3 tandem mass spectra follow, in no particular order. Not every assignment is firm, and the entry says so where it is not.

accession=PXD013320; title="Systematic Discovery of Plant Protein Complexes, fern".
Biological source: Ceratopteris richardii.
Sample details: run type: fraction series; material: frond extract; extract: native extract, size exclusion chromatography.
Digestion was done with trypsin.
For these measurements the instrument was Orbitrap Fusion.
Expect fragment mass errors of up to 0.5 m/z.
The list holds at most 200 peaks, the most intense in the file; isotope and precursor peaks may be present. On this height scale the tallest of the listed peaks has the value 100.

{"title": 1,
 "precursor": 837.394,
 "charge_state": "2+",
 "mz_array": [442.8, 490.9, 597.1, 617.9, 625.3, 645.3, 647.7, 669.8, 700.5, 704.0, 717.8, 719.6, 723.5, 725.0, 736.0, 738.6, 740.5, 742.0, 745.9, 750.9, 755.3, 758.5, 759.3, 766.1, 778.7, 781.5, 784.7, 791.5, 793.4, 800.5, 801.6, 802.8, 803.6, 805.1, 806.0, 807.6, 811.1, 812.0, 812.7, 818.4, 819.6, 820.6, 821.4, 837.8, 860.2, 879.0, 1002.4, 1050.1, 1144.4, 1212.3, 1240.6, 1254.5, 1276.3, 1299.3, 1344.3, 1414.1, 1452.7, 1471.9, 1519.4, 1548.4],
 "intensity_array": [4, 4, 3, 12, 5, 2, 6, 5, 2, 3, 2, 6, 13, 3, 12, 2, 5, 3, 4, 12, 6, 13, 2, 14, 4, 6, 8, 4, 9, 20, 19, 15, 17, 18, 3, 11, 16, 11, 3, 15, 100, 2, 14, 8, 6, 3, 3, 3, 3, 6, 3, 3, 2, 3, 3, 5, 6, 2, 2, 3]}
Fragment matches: nothing assigned
Putative peptide: none found
Measured neutral mass: 1672.773 Da

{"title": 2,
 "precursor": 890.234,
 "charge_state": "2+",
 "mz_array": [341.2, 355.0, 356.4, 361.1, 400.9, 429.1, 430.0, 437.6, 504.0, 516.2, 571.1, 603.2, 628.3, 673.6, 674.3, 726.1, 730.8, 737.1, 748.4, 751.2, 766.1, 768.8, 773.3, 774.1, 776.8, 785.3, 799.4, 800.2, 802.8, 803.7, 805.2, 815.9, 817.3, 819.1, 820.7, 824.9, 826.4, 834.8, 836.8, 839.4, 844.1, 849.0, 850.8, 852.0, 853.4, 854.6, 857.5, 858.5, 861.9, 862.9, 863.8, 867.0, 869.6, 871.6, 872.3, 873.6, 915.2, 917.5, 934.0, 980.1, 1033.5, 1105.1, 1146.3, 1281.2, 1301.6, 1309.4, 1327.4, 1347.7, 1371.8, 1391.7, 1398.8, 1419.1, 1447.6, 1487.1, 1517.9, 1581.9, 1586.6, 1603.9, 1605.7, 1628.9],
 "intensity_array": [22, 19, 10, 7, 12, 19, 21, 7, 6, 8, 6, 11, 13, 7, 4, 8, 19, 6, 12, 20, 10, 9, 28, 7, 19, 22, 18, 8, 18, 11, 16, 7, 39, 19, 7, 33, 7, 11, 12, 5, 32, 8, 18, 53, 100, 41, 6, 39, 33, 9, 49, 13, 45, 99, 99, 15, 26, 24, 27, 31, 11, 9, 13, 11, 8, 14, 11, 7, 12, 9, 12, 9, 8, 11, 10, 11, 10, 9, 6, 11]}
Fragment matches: nothing assigned
Putative peptide: unidentified
Measured neutral mass: 1778.453 Da

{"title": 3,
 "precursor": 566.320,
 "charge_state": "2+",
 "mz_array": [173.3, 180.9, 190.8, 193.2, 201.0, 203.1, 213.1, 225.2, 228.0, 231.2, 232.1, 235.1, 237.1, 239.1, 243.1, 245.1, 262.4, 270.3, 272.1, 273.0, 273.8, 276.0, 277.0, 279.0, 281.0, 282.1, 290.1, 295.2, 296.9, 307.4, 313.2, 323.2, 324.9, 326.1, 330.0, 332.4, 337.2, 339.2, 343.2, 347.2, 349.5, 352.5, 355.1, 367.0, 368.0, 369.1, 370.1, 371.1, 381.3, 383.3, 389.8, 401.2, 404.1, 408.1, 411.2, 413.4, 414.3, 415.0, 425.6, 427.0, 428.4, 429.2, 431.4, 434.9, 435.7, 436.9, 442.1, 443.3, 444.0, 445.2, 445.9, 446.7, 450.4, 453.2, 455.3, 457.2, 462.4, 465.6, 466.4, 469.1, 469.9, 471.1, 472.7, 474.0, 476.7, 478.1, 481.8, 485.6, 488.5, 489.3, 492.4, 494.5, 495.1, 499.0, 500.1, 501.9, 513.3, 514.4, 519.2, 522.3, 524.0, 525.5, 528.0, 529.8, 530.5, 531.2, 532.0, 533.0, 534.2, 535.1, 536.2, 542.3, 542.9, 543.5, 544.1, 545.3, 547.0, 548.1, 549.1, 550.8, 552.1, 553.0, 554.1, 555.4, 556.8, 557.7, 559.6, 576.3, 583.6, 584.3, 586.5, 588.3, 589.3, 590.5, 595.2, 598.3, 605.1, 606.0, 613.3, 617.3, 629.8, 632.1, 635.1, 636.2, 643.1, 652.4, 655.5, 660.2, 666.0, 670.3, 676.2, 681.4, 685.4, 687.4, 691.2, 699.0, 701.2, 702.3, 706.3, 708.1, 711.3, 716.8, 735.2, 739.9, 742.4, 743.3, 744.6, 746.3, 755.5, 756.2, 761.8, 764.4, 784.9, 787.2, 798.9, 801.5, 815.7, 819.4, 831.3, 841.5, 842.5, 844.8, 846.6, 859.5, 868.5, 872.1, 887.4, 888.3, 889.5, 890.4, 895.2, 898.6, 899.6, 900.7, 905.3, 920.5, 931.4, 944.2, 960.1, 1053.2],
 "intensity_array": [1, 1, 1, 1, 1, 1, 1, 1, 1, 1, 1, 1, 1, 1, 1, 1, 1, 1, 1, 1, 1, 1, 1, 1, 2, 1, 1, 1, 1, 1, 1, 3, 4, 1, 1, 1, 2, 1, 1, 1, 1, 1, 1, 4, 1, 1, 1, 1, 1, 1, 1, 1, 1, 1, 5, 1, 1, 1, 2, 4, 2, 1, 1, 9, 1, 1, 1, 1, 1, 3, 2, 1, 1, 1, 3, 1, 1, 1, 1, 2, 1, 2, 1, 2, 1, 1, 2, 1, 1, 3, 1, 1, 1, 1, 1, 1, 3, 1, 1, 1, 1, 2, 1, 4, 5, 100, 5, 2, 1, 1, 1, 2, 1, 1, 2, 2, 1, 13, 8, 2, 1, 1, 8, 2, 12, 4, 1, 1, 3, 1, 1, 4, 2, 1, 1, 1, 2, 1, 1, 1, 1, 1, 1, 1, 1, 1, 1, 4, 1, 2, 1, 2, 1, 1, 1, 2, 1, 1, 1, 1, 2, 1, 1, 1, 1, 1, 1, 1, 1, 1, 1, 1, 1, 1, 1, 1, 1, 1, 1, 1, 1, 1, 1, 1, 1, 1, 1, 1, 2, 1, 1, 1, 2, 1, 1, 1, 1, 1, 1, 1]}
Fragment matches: nothing assigned
Putative peptide: unknown
Measured neutral mass: 1130.625 Da